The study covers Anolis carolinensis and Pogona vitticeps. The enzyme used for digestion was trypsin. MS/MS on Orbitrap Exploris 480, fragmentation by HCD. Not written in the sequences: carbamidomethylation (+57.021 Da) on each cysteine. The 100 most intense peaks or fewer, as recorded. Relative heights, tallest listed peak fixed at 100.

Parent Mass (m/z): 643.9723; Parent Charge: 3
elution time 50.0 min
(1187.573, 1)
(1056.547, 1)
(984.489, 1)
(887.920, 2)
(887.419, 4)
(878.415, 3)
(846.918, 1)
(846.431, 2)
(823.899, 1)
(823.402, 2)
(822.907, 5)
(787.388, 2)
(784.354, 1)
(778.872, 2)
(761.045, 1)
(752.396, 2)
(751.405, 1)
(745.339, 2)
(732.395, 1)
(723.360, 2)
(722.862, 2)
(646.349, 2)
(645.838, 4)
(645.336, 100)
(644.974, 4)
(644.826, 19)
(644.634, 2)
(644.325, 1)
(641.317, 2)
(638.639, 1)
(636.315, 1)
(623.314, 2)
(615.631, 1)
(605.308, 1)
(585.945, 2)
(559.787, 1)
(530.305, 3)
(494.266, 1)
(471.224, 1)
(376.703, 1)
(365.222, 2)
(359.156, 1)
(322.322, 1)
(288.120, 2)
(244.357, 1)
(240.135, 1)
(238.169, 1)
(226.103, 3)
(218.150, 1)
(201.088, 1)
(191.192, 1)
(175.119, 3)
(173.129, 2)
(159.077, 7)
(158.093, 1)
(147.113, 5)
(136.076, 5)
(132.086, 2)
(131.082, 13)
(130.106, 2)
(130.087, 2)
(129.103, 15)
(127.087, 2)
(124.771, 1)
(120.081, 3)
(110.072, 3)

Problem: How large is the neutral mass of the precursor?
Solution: The m/z less the proton mass (1.00728), all multiplied by 3, is 1928.895 Da.

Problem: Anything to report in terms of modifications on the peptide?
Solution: None to report.

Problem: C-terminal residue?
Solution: K = lysine.

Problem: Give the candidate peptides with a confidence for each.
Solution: SAEAEKEMATMKEEFAK
Conf.: 99%

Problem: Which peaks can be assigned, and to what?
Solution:
120.08 → Imm-F
129.10 → y1-H2O
130.09 → y1-NH3
130.11 → y1-H2O isotope
131.08 → a2
132.09 → a2 isotope
147.11 → y1
159.08 → b2
218.15 → y2
288.12 → b3
359.16 → b4
365.22 → y3
494.27 → y4
623.31 → y5
745.34 → b7
751.41 → y6

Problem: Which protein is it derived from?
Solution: Myosin-3 (LOC110075072, A0ABM5FM89, Pogona vitticeps), residues 881 to 897; the same sequence is also encoded elsewhere (other genes: 1).

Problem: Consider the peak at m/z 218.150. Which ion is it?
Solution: The ion observed at m/z 218.150 is y2. It represents the last 2 residues (AK), charge 1+.

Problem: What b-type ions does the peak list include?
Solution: b2, b3, b4 and b7.

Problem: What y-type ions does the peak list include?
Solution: y1, y2, y3, y4, y5 and y6.